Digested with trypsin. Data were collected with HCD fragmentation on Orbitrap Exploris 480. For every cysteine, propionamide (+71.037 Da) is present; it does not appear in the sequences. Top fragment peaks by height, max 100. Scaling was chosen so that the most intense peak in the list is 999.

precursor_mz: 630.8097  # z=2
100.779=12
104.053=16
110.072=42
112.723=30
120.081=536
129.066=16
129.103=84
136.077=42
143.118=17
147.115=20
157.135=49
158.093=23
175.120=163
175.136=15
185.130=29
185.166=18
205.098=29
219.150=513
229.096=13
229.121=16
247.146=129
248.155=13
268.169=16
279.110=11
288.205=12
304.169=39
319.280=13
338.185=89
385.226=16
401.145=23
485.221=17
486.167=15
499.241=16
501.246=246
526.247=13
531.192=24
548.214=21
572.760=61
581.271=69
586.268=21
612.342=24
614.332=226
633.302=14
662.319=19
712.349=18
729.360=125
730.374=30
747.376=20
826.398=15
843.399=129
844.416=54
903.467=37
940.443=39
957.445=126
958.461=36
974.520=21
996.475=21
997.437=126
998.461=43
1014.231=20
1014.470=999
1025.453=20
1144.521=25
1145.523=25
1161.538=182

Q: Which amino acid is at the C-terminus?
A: R, arginine.

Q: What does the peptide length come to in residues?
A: 10 residues.

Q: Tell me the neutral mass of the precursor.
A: Taking the proton mass 1.00728 off the m/z and then multiplying by 2 gives 1259.605 Da.

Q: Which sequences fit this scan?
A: VFGNNDIYYR
Estimated probability: 0.99
Also possible: none in contention

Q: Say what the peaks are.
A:
mz,ion
120.081,immonium F
136.077,immonium Y
158.093,y1-NH3
175.120,y1
205.098,internal FG
219.150,a2
229.096,internal NN
229.121,internal DI
247.146,b2
304.169,b3
338.185,y2
401.145,internal GNND
501.246,y3
572.760,y9-NH3^2+
581.271,y9^2+
614.332,y4
729.360,y5
843.399,y6
957.445,y7
997.437,y8-NH3
1014.470,y8
1144.521,y9-NH3
1145.523,y9-NH3 isotope
1161.538,y9

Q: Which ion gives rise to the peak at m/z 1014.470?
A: The peak at m/z 1014.470 is assigned to y8, which represents the last 8 residues (GNNDIYYR), charge 1+.